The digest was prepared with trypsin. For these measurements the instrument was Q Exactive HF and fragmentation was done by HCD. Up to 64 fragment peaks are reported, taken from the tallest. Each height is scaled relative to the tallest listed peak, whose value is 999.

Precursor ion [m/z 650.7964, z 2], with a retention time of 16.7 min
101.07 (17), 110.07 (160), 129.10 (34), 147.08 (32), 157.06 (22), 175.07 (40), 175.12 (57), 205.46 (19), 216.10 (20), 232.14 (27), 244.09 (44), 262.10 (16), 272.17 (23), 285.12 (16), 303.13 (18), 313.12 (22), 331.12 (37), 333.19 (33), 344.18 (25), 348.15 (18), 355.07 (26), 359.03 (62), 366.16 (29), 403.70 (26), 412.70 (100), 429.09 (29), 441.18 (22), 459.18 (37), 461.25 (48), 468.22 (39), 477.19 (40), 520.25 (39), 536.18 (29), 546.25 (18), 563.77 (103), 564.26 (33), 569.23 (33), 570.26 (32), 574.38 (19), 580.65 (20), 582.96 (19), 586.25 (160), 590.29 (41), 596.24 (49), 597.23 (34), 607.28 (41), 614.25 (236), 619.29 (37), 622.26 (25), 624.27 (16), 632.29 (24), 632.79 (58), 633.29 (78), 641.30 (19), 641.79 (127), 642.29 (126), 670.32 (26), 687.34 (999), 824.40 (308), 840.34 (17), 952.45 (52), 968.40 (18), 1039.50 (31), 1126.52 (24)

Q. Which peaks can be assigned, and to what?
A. {"175.12": "y1", "232.14": "y2", "333.19": "y3", "461.25": "y4", "590.29": "y5", "687.34": "y6", "344.18": "y6++", "824.40": "y7", "412.70": "y7++", "952.45": "y8", "1039.50": "y9", "520.25": "y9++", "1126.52": "y10", "563.77": "y10++", "607.28": "y11++", "175.07": "b2", "262.10": "b3", "477.19": "b5", "614.25": "b6", "840.34": "b8", "968.40": "b9", "670.32": "y6-NH3", "403.70": "y7-H2O++", "468.22": "y8-NH3++", "157.06": "b2-H2O", "244.09": "b3-H2O", "331.12": "b4-H2O", "459.18": "b5-H2O", "596.24": "b6-H2O", "597.23": "b6-NH3", "147.08": "a2", "641.79": "precursor-H2O++", "642.29": "precursor-NH3++", "216.10": "int SQ", "285.12": "int SSQ-H2O", "303.13": "int SSQ", "101.07": "imm Q", "110.07": "imm H"}

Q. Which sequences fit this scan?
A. SSSSQHPEQTGR 0.99

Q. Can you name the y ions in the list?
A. y1, y2, y3, y4, y5, y6, y7, y8, y9, y10 and y11.

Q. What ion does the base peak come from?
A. The peak at m/z 687.34 belongs to y6, i.e. the last 6 residues (PEQTGR), charge 1+.

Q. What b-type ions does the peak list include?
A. b2, b3, b5, b6, b8 and b9.

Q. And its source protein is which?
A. Protein PRRC2B (PRRC2B, Q5JSZ5), residues 924 to 935.